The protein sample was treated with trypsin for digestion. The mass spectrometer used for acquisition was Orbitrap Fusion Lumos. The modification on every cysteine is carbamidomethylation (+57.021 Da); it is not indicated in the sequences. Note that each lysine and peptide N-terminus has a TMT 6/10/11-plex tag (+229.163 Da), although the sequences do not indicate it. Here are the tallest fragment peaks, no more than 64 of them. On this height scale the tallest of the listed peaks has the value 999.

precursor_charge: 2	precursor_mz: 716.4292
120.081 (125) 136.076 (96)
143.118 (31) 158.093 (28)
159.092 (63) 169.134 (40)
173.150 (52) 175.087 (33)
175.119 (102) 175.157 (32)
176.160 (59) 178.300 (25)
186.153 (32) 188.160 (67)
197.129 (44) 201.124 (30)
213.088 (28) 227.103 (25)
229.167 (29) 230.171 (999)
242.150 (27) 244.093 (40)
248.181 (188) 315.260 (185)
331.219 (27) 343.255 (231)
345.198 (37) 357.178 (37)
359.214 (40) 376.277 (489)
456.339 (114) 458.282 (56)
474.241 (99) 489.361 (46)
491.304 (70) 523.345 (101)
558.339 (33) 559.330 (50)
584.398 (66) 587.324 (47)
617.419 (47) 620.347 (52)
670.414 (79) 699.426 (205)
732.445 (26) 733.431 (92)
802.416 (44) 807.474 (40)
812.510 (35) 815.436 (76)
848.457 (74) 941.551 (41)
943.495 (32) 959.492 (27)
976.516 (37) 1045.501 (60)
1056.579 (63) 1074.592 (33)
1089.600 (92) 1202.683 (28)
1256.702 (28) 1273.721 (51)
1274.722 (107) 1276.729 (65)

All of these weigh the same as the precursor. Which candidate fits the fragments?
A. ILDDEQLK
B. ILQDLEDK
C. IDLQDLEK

B.

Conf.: 0.99
Matched peaks:
230.171	tag ion
315.260	a1
343.255	b1
357.178	internal LQD
376.277	y1
456.339	b2
491.304	y2
584.398	b3
620.347	y3
699.426	b4
733.431	y4
812.510	b5
848.457	y5
941.551	b6
959.492	y6-NH3
976.516	y6
1056.579	b7
1089.600	y7